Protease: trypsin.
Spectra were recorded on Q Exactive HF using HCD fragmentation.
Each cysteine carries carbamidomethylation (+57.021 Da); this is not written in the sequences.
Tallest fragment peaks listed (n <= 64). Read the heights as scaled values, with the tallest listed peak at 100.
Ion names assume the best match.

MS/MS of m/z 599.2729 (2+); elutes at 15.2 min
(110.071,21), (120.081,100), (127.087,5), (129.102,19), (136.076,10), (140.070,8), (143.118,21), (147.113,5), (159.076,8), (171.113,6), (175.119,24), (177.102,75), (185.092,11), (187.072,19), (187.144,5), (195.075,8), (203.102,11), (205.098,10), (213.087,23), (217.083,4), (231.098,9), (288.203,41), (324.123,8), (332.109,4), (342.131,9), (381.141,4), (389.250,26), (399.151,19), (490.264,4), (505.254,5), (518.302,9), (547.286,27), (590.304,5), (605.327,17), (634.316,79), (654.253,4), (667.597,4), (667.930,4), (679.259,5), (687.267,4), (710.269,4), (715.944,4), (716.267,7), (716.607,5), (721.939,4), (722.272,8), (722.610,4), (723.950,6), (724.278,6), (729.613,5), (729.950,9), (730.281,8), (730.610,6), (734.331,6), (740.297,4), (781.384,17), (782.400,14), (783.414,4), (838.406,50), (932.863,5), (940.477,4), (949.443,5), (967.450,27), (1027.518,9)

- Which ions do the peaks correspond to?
  120.081 [imm(F)]; 159.076 [int(EG-CO)]; 175.119 [y1]; 177.102 [int(GF-CO)]; 187.072 [int(EG)]; 203.102 [a2]; 205.098 [int(GF)]; 213.087 [b2-H2O]; 231.098 [b2]; 288.203 [y2]; 342.131 [b3-H2O]; 399.151 [b4-H2O]; 490.264 [y4]; 547.286 [y5]; 634.316 [y6]; 781.384 [y7]; 838.406 [y8]; 949.443 [y9-H2O]; 967.450 [y9]

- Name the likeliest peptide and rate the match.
  * ETEGFSGSDLR (confidence 99%)

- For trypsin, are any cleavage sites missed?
  There are none.